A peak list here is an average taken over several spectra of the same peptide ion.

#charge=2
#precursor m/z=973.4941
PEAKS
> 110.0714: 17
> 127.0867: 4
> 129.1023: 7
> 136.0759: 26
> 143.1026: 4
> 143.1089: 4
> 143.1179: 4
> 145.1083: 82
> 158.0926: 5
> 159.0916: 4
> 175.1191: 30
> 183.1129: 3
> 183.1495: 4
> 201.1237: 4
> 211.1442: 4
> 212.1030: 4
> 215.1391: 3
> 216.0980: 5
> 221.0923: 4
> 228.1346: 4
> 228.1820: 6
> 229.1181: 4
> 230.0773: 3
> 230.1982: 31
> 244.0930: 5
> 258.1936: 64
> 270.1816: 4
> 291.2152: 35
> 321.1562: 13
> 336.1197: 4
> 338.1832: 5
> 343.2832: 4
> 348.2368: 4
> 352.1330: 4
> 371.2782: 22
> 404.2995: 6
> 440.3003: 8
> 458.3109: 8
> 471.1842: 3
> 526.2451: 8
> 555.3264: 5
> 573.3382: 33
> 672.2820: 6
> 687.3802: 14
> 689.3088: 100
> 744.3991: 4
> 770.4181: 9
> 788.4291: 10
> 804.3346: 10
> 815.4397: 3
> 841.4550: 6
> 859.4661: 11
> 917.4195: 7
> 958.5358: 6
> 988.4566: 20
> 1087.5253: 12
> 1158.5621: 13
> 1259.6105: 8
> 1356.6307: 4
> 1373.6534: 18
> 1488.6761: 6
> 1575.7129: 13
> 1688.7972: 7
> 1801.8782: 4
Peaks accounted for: immonium Y (136.0759), tag ion (145.1083), y(1)-17 (158.0926), y(1) (175.1191), int IS-18 (183.1129), int IS (201.1237), int NT (216.0980), int YG (221.0923), int LD (229.1181), int DN (230.0773), a(1) (230.1982), b(1) (258.1936), y(2)-17 (321.1562), int DYG (336.1197), y(2) (338.1832), a(2) (343.2832), int YGM (352.1330), b(2) (371.2782), b(3)-18 (440.3003), b(3) (458.3109), y(4) (526.2451), b(4)-18 (555.3264), b(4) (573.3382), y(5)-17 (672.2820), b(5) (687.3802), y(5) (689.3088), b(6)-18 (770.4181), b(6) (788.4291), y(6) (804.3346), b(7)-18 (841.4550), b(7) (859.4661), y(7) (917.4195), b(8) (958.5358), y(8) (988.4566), y(9) (1087.5253), y(10) (1158.5621), y(11) (1259.6105), y(12)-17 (1356.6307), y(12) (1373.6534), y(13) (1488.6761), y(14) (1575.7129), y(15) (1688.7972)
Peptide matches:
1. [+144.1021]-IISDNTAVALDYGMYR	confident
Modifications: an iTRAQ 4-plex tag on the N-terminus; Chemical formula: C83[13C]3H136N21[15N]O27S; Cleavages seen: 14 of 15; Order not shown by the fragments: G13-M14

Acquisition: Species sampled: Plasmodium falciparum. Fragmentation was carried out by HCD.